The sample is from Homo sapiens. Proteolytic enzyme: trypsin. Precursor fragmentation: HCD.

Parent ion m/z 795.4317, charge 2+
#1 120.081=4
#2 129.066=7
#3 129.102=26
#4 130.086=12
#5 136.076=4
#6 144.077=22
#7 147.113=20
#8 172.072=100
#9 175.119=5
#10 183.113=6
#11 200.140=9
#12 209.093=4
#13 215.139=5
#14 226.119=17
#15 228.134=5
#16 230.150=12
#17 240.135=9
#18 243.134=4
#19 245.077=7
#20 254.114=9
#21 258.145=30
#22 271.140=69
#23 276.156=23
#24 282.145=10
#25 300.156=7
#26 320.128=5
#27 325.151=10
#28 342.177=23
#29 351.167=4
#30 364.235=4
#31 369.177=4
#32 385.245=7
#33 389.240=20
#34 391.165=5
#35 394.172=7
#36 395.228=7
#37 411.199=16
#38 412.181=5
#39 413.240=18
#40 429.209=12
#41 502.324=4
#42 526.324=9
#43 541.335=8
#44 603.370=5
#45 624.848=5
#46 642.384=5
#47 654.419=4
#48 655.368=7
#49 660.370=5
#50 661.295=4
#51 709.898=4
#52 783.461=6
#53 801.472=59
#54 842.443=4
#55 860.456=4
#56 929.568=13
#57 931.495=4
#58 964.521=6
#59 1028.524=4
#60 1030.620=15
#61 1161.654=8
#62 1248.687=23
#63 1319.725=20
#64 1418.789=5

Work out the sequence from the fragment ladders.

A precursor at m/z 795.4317 with charge 2+ means a neutral mass of 1588.849 Da.

y ions in order from the C-terminus, measured from water plus a proton (19.018):
y1 147.113: +128.095 = K
y2 276.156: +129.043 = E
y3 389.240: +113.084 = L/I
y4 502.324: +113.084 = L/I
y5 603.370: +101.046 = T
y7 801.472: +198.102 = maybe P + T; order not shown
y8 929.568: +128.096 = K
y9 1030.620: +101.052 = T
y10 1161.654: +131.034 = M
y11 1248.687: +87.033 = S
y12 1319.725: +71.038 = A
y13 1418.789: +99.064 = V
Spacing between the final y ion and MH+: 171.07 = maybe G + N; order not shown

Starting from a proton (1.007), the b series reads from the N-terminus:
b? 172.072: +171.065 = maybe G + N; order not shown
b? 271.140: +99.068 = V
b? 342.177: +71.037 = A
b? 429.209: +87.032 = S
b? 661.295: +232.086 = maybe M + T; order not shown

These singly charged ions give only part of the sequence: {171.065}VASMTK{198.102}TLLEK. Read L as L or I.

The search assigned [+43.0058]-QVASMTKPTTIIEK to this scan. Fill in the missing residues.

[+43.0058]-Q weighs 171.064, for the gap of 171.065.
PT weighs 198.100, for the gap of 198.102.
Its calculated mass is 1588.849 Da, and the precursor gives 1588.849.

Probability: 0.99
Ion assignments:
* 129.10 = y1-H2O
* 130.09 = y1-NH3
* 144.08 = a1
* 147.11 = y1
* 172.07 = b1
* 215.14 = int(TI)
* 230.15 = int(TK)
* 243.13 = int(IE)
* 254.11 = b2-NH3
* 258.15 = y2-H2O
* 271.14 = b2
* 276.16 = y2
* 282.15 = int(PTT-H2O)
* 300.16 = int(PTT)
* 320.13 = int(SMT)
* 325.15 = b3-NH3
* 342.18 = b3
* 389.24 = y3
* 391.17 = int(ASMT)
* 411.20 = b4-H2O
* 412.18 = b4-NH3
* 413.24 = int(PTTI)
* 429.21 = b4
* 502.32 = y4
* 526.32 = int(PTTII)
* 603.37 = y5
* 624.85 = y11^2
* 655.37 = int(PTTIIE)
* 660.37 = y12^2
* 661.30 = b6
* 709.90 = y13^2
* 783.46 = y7-H2O
* 801.47 = y7
* 929.57 = y8
* 1030.62 = y9
* 1161.65 = y10
* 1248.69 = y11
* 1319.73 = y12
* 1418.79 = y13